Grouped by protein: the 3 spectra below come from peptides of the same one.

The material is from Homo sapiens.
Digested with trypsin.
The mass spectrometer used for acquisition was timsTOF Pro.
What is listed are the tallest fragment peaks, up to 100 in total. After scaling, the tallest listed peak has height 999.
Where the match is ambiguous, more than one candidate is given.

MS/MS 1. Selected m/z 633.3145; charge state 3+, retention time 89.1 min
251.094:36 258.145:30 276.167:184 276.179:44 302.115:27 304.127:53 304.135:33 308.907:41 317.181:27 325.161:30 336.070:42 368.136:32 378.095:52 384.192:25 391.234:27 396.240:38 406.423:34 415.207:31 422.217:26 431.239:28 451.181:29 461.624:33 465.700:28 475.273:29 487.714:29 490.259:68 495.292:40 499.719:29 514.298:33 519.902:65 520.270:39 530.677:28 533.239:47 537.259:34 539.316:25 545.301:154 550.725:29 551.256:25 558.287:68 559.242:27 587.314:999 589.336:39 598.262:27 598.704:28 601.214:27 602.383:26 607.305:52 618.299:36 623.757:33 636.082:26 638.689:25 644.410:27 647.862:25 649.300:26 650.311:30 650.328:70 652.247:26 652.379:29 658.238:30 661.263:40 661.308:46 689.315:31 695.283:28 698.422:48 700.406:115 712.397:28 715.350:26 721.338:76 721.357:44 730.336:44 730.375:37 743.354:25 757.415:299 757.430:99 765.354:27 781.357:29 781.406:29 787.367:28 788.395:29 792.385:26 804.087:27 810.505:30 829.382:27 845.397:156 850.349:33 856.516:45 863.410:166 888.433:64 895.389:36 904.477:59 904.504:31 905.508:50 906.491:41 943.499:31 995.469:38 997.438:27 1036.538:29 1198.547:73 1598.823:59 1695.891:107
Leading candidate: VGTYVEVDMFGLPVDTR (confidence 0.99)
Peak labels:
ion	m/z
b3	258.145
y2	276.167
y4	490.259
b5	520.270
y5	587.314
y6	700.406
b7-H2O	730.375
y7	757.415
b8-H2O	845.397
b8	863.410
y8	904.477
b11	1198.547

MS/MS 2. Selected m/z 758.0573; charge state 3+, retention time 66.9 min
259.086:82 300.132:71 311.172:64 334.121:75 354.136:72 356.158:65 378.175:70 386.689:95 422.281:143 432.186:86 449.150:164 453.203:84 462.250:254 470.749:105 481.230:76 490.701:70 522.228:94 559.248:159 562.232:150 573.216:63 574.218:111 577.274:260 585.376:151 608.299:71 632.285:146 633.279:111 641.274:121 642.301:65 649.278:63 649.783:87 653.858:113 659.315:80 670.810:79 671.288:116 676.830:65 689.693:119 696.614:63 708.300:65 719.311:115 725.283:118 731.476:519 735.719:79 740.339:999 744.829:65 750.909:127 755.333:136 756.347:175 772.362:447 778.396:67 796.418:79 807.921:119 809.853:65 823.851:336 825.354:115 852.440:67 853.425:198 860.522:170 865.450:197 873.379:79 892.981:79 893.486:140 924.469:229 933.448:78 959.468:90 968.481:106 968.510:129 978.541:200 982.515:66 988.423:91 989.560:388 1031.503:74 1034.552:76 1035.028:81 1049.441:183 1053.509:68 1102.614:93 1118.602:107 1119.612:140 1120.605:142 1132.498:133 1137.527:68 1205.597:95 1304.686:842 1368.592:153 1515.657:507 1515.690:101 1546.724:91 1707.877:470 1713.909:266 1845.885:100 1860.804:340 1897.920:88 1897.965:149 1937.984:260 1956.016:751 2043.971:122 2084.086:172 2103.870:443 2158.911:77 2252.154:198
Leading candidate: TSQGNAVNPVWEEEPIVFKK (confidence 0.99)
Peak labels:
ion	m/z
int QGN	300.132
int VNP	311.172
b4-H2O	356.158
y3	422.281
b6	559.248
int PIVFK	585.376
y6	731.476
y12(2+)	750.909
b8-NH3	755.333
b8	772.362
y13(2+)	807.921
y7	860.522
y15(2+)	892.981
y15(2+) M+1	893.486
b10	968.481
y8	989.560
y9	1118.602
y9 M+1	1119.612
b11-NH3	1137.527
y10	1304.686
y14	1713.909
y17-H2O	1937.984
y17	1956.016
y18	2084.086

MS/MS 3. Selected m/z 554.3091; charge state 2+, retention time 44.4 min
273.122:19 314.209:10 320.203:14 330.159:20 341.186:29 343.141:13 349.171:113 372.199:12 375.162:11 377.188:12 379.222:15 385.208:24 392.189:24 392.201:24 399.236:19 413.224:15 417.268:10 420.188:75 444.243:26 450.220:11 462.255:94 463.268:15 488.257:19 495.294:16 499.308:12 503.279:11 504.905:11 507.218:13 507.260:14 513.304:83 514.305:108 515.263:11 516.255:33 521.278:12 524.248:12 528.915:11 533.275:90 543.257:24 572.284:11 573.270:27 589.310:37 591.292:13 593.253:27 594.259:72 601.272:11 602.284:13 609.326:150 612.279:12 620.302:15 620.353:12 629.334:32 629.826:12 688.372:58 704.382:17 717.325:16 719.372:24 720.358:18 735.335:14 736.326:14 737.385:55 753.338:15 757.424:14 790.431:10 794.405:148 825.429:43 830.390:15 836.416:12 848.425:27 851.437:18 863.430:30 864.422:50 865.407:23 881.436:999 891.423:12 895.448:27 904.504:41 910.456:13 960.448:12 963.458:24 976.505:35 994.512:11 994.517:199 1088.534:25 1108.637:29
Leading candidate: IISGQFLSDK (confidence 0.99)
Peak labels:
ion	m/z
int SGQ	273.122
b3	314.209
y3	349.171
int SGQF	420.188
y4-H2O	444.243
y4	462.255
y5	609.326
b6-NH3	629.334
y6-H2O	719.372
y6-NH3	720.358
y6	737.385
y7	794.405
y8-H2O	863.430
y8-NH3	864.422
y8	881.436
y9-H2O	976.505
y9	994.517

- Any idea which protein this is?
  1-phosphatidylinositol 4,5-bisphosphate phosphodiesterase beta-1 (PLCB1, Q9NQ66).

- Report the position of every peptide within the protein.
  IISGQFLSDK (682-691), VGTYVEVDMFGLPVDTR (693-709), TSQGNAVNPVWEEEPIVFKK (717-736).

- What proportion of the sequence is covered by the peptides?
  They cover 4% of the protein, 47 of its 1216 residues.